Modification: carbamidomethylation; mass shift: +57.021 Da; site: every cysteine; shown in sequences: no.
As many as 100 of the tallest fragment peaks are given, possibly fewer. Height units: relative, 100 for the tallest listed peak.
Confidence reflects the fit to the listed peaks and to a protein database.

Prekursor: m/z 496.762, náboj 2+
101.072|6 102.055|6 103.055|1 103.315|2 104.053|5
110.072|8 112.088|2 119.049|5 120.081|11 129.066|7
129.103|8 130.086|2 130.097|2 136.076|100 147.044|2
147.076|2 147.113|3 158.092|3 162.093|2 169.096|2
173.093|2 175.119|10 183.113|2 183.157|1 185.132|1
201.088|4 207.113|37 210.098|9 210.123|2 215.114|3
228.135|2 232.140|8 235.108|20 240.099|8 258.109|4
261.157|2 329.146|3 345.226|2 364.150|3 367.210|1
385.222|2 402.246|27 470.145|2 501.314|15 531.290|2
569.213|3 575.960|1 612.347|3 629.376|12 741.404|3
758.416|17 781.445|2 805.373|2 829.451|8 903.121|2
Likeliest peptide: YAEQVGLGR
Match confidence: 99%
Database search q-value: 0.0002; From protein: DUF2950 domain-containing protein (H16_B2075, Q0JZG7); Taxon: Cupriavidus necator; Precursor neutral mass: 991.509 Da; Order taken from the database: none
Identified fragments: 101.072 -> immonium Q | 102.055 -> immonium E | 112.088 -> immonium R-NH3 | 136.076 -> immonium Y | 158.092 -> y1-NH3 | 173.093 -> internal-AE-CO | 175.119 -> y1 | 201.088 -> internal-AE | 207.113 -> a2 | 215.114 -> y2-NH3 | 228.135 -> internal-QV | 232.140 -> y2 | 235.108 -> b2 | 240.099 -> internal-EQ-H2O | 258.109 -> internal-EQ | 329.146 -> internal-AEQ | 345.226 -> y3 | 364.150 -> b3 | 385.222 -> y4-NH3 | 402.246 -> y4 | 501.314 -> y5 | 612.347 -> y6-NH3 | 629.376 -> y6 | 758.416 -> y7 | 829.451 -> y8

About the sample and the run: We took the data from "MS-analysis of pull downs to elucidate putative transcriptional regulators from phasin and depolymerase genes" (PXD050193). Species of origin: Cupriavidus necator H16. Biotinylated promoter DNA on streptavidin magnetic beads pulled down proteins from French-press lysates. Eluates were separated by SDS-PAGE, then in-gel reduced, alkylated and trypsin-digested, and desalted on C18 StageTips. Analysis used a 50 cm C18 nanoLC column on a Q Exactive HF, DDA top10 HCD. The sample: strain: Re2058/pCB113 (derived from H16); material: promoter pull-down eluate from crude protein extract; medium: mineral salts medium with canola oil and urea; treatment: promoter DNA pull-down. The peptides come from proteins digested with trypsin. Measured on Q Exactive HF. Where isotope peaks gave a fragment's charge, it was converted to its singly charged m/z.